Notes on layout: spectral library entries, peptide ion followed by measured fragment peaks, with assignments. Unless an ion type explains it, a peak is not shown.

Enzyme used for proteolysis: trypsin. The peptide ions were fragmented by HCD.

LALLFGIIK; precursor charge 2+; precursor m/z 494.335
84.082:30 immonium K-NH3
86.097:999 immonium L/I
120.081:94 immonium F
129.103:31 y1-H2O
130.087:22 y1-NH3
147.113:49 y1
157.134:217 a2
185.129:210 b2
199.181:66 internal-LL-CO
227.175:35 internal-LL
260.197:66 y2
261.160:23 internal-LF
284.198:11 internal-GII
298.213:52 b3
318.182:81 internal-LFG
430.303:47 y4
431.263:64 internal-LLFG
577.372:108 y5
615.393:14 b6
690.454:86 y6
803.541:95 y7
874.573:38 y8
Probability: 0.99

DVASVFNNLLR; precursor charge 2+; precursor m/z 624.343
87.056:35 immonium N
88.040:39 a1
120.081:438 immonium F
158.093:39 y1-NH3
159.077:60 internal-AS
175.119:225 y1
187.108:999 a2
215.103:613 b2
258.145:33 a3
286.140:147 b3
288.204:75 y2
355.161:210 b4-H2O
373.172:50 b4
454.231:38 b5-H2O
515.328:71 y4
629.374:210 y5
776.441:519 y6
875.511:150 y7
962.542:280 y8
1033.580:283 y9
Probability: 0.99

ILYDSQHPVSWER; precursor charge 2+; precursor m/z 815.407
136.076:154 immonium Y
175.119:270 y1
199.181:268 a2
216.099:60 internal-SQ
227.176:104 b2
563.268:126 y9^2+
702.321:152 y11^2+
773.393:999 y6
910.450:231 y7
1125.543:117 y9
1240.587:134 y10
1403.647:180 y11
Probability: 0.99